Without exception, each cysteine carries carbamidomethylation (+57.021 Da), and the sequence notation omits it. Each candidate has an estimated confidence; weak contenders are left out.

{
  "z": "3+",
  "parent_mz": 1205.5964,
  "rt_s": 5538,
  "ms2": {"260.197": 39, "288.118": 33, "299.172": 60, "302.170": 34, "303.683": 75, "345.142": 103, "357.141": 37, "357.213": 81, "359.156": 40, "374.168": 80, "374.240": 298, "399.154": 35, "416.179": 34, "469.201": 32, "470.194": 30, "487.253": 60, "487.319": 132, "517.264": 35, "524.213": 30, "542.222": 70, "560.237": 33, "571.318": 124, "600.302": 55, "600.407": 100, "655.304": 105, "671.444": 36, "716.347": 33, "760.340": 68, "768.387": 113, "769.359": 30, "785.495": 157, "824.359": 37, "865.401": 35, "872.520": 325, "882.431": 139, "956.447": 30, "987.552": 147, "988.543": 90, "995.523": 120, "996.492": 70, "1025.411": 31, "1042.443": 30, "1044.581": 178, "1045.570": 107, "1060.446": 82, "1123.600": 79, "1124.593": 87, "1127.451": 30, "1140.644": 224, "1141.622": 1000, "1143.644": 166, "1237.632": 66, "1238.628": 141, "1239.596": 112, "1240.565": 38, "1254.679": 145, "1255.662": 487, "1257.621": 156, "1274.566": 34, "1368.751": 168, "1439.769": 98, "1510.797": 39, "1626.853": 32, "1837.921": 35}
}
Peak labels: 260.197 -> y(2), 374.240 -> y(3), 487.319 -> y(4), 600.407 -> y(5), 671.444 -> y(6), 785.495 -> y(8), 872.520 -> y(9), 987.552 -> y(10), 1044.581 -> y(11), 1141.622 -> y(12), 571.318 -> y(12)^2, 1255.662 -> y(13), 1368.751 -> y(14), 1439.769 -> y(15), 1510.797 -> y(16), 302.170 -> b(3), 517.264 -> b(5), 760.340 -> b(7), 1060.446 -> b(10), 1274.566 -> b(12), 357.213 -> y(3)-NH3, 1123.600 -> y(12)-H2O, 1124.593 -> y(12)-NH3, 1237.632 -> y(13)-H2O, 1238.628 -> y(13)-NH3, 1837.921 -> y(19)-NH3, 1042.443 -> b(10)-H2O, 288.118 -> internal GET, 299.172 -> internal NAI, 345.142 -> internal QTD, 357.141 -> internal PGN(deam)S, 359.156 -> internal TDAA, 374.168 -> internal STNA, 416.179 -> internal QTDA
Top candidate: TVTSQNENGETISTNAIQTDAAINPGN(deam)SGGALINIK
Confidence: 0.98
Mods: deamidation on N27
Molecular formula: C149H248N44O60
Calculated mass: 3613.7707 Da
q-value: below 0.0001
Species: Streptococcus mutans

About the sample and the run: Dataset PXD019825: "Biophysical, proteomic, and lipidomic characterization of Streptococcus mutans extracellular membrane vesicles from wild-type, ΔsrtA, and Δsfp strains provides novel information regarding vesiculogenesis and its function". Sample species: Streptococcus mutans serotype C. Sample details: material: cytoplasmic membrane; medium: Terleckyj defined medium; genotype: wild type. Proteins were proteolysed with trypsin. Tandem mass spectra were obtained on Q Exactive HF.